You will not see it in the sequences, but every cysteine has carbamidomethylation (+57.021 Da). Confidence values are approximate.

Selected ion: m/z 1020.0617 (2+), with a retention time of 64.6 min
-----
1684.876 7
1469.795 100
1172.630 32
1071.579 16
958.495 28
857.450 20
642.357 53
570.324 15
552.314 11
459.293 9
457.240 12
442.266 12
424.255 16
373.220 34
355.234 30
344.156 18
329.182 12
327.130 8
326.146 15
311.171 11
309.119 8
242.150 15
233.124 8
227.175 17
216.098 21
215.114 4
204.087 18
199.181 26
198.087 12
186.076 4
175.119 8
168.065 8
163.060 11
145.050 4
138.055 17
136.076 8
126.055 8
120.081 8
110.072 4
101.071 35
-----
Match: LLQSQPSITLTSQPATPTR
Confidence: 99%
Lower-ranked matches: n/a
Modified residues: none
Calculated mass: 2038.1059 Da
Matched intensity: 82%
Taxon: Homo sapiens
Neutral mass: 2038.109 Da
Residues the ladder does not order: P6-I8, S12-Q13, P14-T16, P17-T18
Fragment matches: y1 (175.119); y3 (373.220); y6 (642.357); y8 (857.450); y9 (958.495); y10 (1071.579); y11 (1172.630); y14 (1469.795); y16 (1684.876); b2 (227.175); b3 (355.234); b4 (442.266); b5 (570.324); y4-NH3 (457.240); b4-H2O (424.255); b5-H2O (552.314); a2 (199.181); internal QS-H2O (198.087); internal QS (216.098); internal LQ (242.150); internal LQS-H2O (311.171); internal QSQ-H2O (326.146); internal LQS (329.182); internal QSQ (344.156); Q immonium (101.071)

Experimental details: The biological material was derived from Homo sapiens. Sample conditions: strain: SH-SY5Y; material: cells; genotype: tetracycline-inducible TrkA expression, induced; treatment: NGF, unstimulated control (SILAC mix); method: Q Exactive, triple SILAC labelling; extract: whole proteome, fractionated; silac time points: 0, 24, 48 h; fraction: F4. Fragmentation type: HCD.